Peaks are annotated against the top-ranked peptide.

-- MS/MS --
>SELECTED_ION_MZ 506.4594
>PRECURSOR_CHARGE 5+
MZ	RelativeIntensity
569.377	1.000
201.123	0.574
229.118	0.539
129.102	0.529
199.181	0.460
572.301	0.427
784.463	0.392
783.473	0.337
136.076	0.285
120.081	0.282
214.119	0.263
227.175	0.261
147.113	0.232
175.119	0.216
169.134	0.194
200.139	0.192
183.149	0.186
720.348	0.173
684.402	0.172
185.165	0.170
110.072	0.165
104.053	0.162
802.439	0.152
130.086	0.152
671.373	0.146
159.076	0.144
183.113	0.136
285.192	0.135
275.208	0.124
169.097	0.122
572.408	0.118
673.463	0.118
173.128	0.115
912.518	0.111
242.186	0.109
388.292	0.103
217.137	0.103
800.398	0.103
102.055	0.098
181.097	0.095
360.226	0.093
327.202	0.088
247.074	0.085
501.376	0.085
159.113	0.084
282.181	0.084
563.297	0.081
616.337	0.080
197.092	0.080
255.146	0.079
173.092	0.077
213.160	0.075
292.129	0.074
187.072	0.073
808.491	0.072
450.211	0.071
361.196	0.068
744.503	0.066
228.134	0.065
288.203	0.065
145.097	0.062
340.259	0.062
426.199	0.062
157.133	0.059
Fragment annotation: y1 (147.113) | y2 (275.208) | y3 (388.292) | y4 (501.376) | y5 (572.408) | y6 (673.463) | y7 (744.503) | b2 (214.119) | b3 (327.202) | y1-H2O (129.102) | y1-NH3 (130.086) | b2-NH3 (197.092) | immonium E (102.055) | immonium M (104.053) | immonium H (110.072)
Interpretation: VNLMDASGAEHKAEDDTATAILKK (90%)
Mods: none; Precursor error: +0.7 ppm; Share of listed intensity explained: 21%; Measured neutral mass: 2527.261 Da; Order not shown by the fragments: V1-N2, M4-T17

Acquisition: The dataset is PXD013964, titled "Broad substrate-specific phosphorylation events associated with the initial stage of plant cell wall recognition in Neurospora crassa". The biological source of the sample is Neurospora crassa. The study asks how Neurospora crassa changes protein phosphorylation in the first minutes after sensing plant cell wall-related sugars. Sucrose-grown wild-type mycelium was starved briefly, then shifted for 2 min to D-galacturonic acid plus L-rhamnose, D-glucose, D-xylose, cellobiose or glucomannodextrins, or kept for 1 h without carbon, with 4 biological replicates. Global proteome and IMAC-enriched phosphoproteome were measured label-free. Conditions of this sample: strain: FGSC 2489; genotype: wild type; medium: Vogel's salts, pre-grown on 2% sucrose; treatment: glucomannodextrins; dose: 2 mM; time: 2 minute. Peptides were produced with trypsin as the protease. The data come from Q Exactive.